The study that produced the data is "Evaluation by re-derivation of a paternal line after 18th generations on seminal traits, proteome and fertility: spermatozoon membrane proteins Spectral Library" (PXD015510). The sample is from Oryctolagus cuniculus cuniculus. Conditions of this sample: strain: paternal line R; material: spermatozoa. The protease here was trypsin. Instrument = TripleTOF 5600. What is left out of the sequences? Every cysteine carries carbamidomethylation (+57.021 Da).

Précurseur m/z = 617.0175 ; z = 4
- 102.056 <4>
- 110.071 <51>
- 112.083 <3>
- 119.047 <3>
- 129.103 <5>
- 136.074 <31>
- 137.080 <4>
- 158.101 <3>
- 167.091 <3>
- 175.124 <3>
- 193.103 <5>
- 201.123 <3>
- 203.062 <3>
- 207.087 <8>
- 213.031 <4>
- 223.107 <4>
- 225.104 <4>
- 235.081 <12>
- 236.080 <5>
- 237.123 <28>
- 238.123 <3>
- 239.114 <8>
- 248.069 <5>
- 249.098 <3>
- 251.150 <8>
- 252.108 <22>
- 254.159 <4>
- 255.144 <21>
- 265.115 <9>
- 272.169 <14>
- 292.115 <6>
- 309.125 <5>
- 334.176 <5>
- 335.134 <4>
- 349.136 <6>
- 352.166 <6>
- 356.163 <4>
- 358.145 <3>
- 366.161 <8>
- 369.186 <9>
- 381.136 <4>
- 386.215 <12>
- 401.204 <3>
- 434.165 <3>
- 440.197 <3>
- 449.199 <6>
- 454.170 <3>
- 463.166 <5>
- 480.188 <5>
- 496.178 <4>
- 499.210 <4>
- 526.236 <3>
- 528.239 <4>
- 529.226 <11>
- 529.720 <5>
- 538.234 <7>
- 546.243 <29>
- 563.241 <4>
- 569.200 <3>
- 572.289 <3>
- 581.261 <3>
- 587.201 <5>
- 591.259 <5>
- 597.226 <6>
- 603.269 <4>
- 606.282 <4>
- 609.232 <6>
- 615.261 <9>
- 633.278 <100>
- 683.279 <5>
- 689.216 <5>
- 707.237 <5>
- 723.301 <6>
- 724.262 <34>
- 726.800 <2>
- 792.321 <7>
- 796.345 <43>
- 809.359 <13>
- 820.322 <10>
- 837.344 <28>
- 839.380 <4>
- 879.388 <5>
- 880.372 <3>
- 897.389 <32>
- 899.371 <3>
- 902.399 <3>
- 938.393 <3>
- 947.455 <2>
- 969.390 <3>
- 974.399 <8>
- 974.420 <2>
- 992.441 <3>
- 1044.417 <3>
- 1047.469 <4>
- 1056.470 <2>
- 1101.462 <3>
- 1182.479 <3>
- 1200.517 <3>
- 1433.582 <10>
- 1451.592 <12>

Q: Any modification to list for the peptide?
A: No, there is none to report.

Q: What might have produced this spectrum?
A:
#1 HNGGNEDIHTYGSSVTYSCNPR - confident, 99%

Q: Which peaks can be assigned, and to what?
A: 272.169 [y2], 386.215 [y3], 546.243 [y4], 633.278 [y5], 796.345 [y6], 897.389 [y7], 449.199 [y7^2], 581.261 [y15^3], 252.108 [b2], 309.125 [b3], 480.188 [b5], 609.232 [b6], 724.262 [b7], 837.344 [b8], 974.399 [b9], 538.234 [b10^2], 254.159 [y2-H2O], 255.144 [y2-NH3], 369.186 [y3-NH3], 529.226 [y4-NH3], 265.115 [y4-NH3^2], 615.261 [y5-H2O], 879.388 [y7-H2O], 880.372 [y7-NH3], 440.197 [y7-H2O^2], 235.081 [b2-NH3], 463.166 [b5-NH3], 707.237 [b7-NH3], 820.322 [b8-NH3], 529.720 [b10-NH3^2], 683.279 [b13-NH3^2], 1451.592 [b14-H2O], 726.800 [b14-NH3^2], 201.123 [internal-VT], 239.114 [internal-HT], 248.069 [internal-SC], 251.150 [internal-IH], 110.071 [imm. H], 136.074 [imm. Y]

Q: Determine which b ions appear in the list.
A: b2, b3, b5, b6, b7, b8, b9 and b10.

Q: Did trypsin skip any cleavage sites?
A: No.